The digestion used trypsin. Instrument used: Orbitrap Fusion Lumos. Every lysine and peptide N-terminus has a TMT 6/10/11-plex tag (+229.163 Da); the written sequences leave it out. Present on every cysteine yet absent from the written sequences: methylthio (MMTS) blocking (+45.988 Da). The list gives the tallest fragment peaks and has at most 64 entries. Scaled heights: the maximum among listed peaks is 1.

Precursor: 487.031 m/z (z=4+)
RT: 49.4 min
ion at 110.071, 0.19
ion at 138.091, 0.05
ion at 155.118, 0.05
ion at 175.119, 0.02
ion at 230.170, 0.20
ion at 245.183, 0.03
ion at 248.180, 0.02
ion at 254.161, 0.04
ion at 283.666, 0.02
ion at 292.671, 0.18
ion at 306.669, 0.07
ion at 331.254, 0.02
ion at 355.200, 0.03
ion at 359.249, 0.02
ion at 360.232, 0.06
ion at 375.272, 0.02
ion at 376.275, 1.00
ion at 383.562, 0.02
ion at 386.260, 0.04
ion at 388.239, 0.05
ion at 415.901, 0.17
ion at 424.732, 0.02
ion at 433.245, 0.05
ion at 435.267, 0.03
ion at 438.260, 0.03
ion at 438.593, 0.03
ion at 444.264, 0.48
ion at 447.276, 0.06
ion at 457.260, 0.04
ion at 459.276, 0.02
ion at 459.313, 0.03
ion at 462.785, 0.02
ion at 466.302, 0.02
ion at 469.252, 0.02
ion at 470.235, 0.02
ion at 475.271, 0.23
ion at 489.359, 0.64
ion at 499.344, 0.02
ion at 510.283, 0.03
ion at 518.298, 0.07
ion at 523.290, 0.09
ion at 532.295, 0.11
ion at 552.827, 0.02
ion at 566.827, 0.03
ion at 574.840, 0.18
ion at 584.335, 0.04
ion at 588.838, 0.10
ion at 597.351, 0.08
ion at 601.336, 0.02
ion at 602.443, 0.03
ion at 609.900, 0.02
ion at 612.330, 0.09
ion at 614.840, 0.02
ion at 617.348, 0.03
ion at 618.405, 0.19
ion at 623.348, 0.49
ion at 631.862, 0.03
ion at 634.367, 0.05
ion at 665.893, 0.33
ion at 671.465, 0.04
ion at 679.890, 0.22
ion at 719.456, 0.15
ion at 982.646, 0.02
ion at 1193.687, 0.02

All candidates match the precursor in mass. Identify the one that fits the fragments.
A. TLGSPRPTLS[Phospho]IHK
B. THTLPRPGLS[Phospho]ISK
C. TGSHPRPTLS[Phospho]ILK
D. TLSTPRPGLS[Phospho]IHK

C, peptide TGSHPRPTLS[Phospho]ILK. How many b and y ions match? 1 for A, 2 for B, 11 for C and 1 for D.

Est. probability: 98%
Fragment annotation:
376.275	y1
489.359	y2
623.348	b10-H3PO4^2+
475.271	b3
679.890	b11-H3PO4^2+
230.170	cleaved tag
618.405	y9-H3PO4^2+
110.071	Imm-H
532.295	b8^2+
588.838	b9^2+
612.330	b4
523.290	b8-H2O^2+
306.669	b4^2+
447.276	a3
433.245	b6^2+
388.239	b2
584.335	a4
671.465	y4-H3PO4
457.260	b3-H2O
254.161	internal PR
245.183	y2^2+
602.443	y3
424.732	b6-NH3^2+
359.249	y1-NH3
982.646	y7-H3PO4